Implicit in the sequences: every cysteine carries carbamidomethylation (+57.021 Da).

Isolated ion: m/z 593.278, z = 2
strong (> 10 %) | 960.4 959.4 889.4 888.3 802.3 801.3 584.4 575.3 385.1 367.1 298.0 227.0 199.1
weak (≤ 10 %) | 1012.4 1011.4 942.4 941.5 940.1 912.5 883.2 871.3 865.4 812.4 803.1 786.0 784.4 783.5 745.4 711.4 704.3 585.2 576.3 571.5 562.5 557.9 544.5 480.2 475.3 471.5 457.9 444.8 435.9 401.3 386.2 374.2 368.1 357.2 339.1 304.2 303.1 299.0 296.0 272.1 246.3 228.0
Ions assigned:
mz,ion
199.1,a(2)
227.0,b(2)
298.0,b(3)
303.1,y(3)
367.1,b(4)-H2O
368.1,b(4)-H2O isotope
374.2,y(4)
385.1,b(4)
386.2,b(4) isotope
401.3,y(8)++
444.8,y(9)++
475.3,y(5)
480.2,y(10)++
584.4,precursor-H2O++
704.3,y(7)
801.3,y(8)
802.3,y(8) isotope
888.3,y(9)
889.4,y(9) isotope
941.5,y(10)-H2O
959.4,y(10)
960.4,y(10) isotope
1011.4,b(11)
1012.4,b(11) isotope
Possible identities:
#1 (+26.02)-AEASPNDTAGAR 70%
#2 something else 30%
Observed mass: 1184.541 Da

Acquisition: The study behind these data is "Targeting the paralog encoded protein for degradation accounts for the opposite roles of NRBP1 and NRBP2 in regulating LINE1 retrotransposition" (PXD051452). The sample under study is from Homo sapiens. Sample conditions: strain: MCF-7; material: cells; extract: immunoprecipitate, in-gel trypsin digest. Protein digestion was performed with trypsin. Expect fragment mass errors of up to 0.5 m/z.